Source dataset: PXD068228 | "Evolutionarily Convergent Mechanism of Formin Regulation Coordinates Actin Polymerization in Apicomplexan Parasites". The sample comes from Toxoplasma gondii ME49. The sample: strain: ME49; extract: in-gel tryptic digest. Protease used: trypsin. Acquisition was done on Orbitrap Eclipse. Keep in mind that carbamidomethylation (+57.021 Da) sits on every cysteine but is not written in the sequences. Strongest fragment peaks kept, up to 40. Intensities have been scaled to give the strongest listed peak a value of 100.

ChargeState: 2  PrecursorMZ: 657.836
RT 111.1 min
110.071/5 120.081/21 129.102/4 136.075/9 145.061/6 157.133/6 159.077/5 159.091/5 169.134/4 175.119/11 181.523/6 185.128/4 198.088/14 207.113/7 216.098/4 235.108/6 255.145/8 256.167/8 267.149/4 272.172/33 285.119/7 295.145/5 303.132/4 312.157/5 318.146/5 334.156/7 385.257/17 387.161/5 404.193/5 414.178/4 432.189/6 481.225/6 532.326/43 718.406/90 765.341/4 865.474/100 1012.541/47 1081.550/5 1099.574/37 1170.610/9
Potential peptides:
1. GSASFFWFLPR	99%
Modifications: none; Calculated mass: 1313.6557 Da; Cleavages seen: 9 of 10; Species: Toxoplasma gondii; Residues the ladder does not order: G1-S2
Fragment matches:
110.071/5(?) 120.081/21(Imm-F) 129.102/4(?) 136.075/9(?) 145.061/6(b2) 157.133/6(?) 159.077/5(int(SA)) 159.091/5(Imm-W) 169.134/4(?) 175.119/11(y1) 181.523/6(?) 185.128/4(?) 198.088/14(b3-H2O) 207.113/7(int(SF-CO)) 216.098/4(b3) 235.108/6(int(SF)) 255.145/8(y2-NH3) 256.167/8(?) 267.149/4(int(FF-CO)) 272.172/33(y2) 285.119/7(b4-H2O) 295.145/5(int(FF)) 303.132/4(b4) 312.157/5(?) 318.146/5(?) 334.156/7(int(FW)) 385.257/17(y3) 387.161/5(?) 404.193/5(?) 414.178/4(?) 432.189/6(b5-H2O) 481.225/6(int(FFW)) 532.326/43(y4) 718.406/90(y5) 765.341/4(b7-H2O) 865.474/100(y6) 1012.541/47(y7) 1081.550/5(?) 1099.574/37(y8) 1170.610/9(y9)